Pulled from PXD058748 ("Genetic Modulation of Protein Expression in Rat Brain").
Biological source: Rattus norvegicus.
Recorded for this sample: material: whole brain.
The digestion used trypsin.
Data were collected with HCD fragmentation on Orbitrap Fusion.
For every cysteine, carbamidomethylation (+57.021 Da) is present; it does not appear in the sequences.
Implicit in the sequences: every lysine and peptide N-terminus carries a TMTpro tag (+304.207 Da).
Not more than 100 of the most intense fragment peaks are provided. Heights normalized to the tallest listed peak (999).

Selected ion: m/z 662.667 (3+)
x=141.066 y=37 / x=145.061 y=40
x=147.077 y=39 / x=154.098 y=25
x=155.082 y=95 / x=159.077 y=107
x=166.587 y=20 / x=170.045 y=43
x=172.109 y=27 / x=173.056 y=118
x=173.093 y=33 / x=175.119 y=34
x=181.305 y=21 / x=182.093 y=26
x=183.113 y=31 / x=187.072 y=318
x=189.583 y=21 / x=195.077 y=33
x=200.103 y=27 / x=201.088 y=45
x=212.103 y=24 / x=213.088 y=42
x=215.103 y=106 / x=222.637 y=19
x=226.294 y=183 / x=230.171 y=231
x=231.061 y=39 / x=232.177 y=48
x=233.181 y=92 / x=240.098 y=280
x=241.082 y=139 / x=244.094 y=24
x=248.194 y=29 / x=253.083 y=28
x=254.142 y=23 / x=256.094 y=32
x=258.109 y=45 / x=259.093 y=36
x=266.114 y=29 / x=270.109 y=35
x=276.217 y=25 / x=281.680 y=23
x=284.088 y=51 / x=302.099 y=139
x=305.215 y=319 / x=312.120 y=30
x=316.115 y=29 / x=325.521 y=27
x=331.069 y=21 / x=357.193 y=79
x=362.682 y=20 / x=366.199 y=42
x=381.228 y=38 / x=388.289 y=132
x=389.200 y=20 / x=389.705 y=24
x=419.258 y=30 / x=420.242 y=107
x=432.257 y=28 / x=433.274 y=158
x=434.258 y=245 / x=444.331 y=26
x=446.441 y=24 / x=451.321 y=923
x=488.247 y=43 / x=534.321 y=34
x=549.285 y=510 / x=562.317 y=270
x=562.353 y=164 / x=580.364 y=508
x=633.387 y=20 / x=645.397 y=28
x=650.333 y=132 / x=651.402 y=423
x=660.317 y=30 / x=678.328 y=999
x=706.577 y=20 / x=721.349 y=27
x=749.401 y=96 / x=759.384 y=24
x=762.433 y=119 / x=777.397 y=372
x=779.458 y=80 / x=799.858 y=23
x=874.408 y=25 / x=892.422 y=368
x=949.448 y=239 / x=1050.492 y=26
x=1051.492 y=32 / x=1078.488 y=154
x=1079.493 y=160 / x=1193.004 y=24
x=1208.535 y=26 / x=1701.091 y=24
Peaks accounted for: 451.32 = y1, 580.36 = y2, 651.40 = y3, 779.46 = y4, 434.26 = b1, 549.29 = b2, 678.33 = b3, 777.40 = b4, 892.42 = b5, 949.45 = b6, 1078.49 = b7, 562.35 = y2-H2O, 281.68 = y2-H2O++, 633.39 = y3-H2O, 762.43 = y4-NH3, 381.23 = y4-H2O++, 660.32 = b3-H2O, 759.38 = b4-H2O, 874.41 = b5-H2O, 650.33 = a3, 749.40 = a4, 1050.49 = a7, 145.06 = int(DG-CO), 159.08 = int(GE-CO), 172.11 = int(QA-CO), 173.06 = int(DG), 173.09 = int(AE-CO), 187.07 = int(GE), 200.10 = int(QA), 201.09 = int(AE), 215.10 = int(VD), 240.10 = int(EQ-H2O), 241.08 = int(EE-H2O), 258.11 = int(EQ), 259.09 = int(EE), 284.09 = int(DGE-H2O), 302.10 = int(DGE), 316.12 = int(GEE), 305.22 = cleaved tag, 1051.49 = a7 iso1, 1079.49 = b7 iso1
Possible peptides: {"EDEVDGEEQAEK": "99%"}
Formula: C70[13C]14H134N16[15N]4O34 | Explained intensity: 74% | Backbone bonds with an ion: 11 of 11 | Protein match: Craniofacial development protein 1 (Cfdp1, Q75UQ2) | Position in protein: 36-47 | Measured neutral mass: 1984.979 Da